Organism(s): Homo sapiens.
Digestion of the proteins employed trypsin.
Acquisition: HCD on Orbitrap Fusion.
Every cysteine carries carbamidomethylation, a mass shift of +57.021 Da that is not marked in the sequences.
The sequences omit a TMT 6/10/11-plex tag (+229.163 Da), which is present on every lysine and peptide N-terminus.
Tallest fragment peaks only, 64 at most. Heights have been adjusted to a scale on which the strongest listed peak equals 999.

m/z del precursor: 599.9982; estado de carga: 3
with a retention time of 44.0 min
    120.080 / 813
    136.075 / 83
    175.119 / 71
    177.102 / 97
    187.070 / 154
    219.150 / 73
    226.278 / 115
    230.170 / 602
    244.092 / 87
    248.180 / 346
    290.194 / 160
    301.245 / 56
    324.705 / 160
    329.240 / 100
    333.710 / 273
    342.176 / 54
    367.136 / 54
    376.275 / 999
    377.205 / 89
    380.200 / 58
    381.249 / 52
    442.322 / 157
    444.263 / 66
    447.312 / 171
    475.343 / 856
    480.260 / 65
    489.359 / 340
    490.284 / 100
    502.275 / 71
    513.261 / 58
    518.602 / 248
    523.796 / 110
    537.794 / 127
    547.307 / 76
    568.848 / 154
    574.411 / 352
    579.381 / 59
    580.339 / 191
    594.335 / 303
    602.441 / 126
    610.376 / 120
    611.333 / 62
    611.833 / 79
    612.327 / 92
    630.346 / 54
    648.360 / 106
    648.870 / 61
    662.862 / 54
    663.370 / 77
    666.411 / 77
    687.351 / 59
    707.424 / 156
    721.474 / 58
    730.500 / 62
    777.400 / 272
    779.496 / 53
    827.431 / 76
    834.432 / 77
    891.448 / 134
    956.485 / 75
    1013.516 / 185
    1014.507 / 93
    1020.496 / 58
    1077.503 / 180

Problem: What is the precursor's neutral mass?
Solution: 1796.973 Da, the result of (m/z minus 1.00728) times 3.

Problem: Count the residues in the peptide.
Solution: The peptide has 13 residues.

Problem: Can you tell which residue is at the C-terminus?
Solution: K, that is, lysine.

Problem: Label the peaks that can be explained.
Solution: immonium F 120.08, internal EG 187.07, cleaved tag 230.17, internal EGG 244.09, y1 376.28, b1 377.21, y5-NH3²⁺ 381.25, y2 475.34, b2 490.28, b3 547.31, y3 574.41, b4-H2O 630.35, b4 648.36, y4 721.47, b5 777.40, b6 834.43, b7 891.45, b8-CH4SO 956.49, b8 1020.50, b9 1077.50

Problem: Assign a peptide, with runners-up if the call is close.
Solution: M[Oxidation]LGTEGGEGFVVK - 0.99

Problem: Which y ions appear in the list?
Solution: y1, y2, y3 and y4.

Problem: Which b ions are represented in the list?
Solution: b1, b2, b3, b4, b5, b6, b7, b8 and b9.

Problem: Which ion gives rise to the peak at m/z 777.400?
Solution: At m/z 777.400 the ion is b5, which denotes the first 5 residues (MLGTE), charge 1+.